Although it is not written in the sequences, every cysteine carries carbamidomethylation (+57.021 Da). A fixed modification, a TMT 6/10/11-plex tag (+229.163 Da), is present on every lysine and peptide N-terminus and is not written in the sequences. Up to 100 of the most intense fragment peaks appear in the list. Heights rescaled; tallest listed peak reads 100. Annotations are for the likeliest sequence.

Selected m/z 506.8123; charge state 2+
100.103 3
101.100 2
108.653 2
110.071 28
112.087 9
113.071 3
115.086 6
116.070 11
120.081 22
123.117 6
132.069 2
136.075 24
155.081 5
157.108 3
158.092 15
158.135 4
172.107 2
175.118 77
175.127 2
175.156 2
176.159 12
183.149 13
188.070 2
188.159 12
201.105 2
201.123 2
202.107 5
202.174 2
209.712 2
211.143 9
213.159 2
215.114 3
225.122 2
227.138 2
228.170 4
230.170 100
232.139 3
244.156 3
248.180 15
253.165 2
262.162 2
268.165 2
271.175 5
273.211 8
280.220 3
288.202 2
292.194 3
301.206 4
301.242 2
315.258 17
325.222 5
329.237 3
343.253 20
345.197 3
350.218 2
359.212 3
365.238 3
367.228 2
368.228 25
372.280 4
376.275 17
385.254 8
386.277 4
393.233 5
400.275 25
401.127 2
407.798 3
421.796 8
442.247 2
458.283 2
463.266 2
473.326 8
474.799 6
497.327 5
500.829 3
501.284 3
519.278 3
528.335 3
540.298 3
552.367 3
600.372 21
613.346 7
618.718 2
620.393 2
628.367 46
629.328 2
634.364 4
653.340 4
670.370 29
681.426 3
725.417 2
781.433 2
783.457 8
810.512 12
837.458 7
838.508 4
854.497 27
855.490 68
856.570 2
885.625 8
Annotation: imm(R-NH3) 112.087 | y1-H2O 157.108 | y1-NH3 158.092 | y1 175.118 | cleaved tag 230.170 | y2-NH3 271.175 | y2 288.202 | a1 315.258 | b1 343.253 | y3-NH3 368.228 | a2 372.280 | y3 385.254 | b2 400.275 | b3 497.327 | a4 600.372 | y5 613.346 | b4 628.367 | y6-NH3 653.340 | y6 670.370 | b5 725.417 | a6 810.512 | b6 838.508
Proposed peptide: LGPMPLR
Conf.: firm, 98%
Formula: C43[13C]4H82N11[15N]O10S
Precursor error: -0.2 ppm
Cleavages seen: 6 of 6
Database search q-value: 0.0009
From protein: Alpha-2-macroglobulin domain-containing protein (NEMVEDRAFT_v1g129727, A7SSC0)
Position in protein: 136-142
Neutral mass: 1011.610 Da

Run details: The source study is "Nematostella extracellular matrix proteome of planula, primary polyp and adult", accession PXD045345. Taxon: Nematostella vectensis. The sample: material: decellularized mesoglea (extracellular matrix). The digesting enzyme was trypsin. For these measurements the instrument was Q Exactive.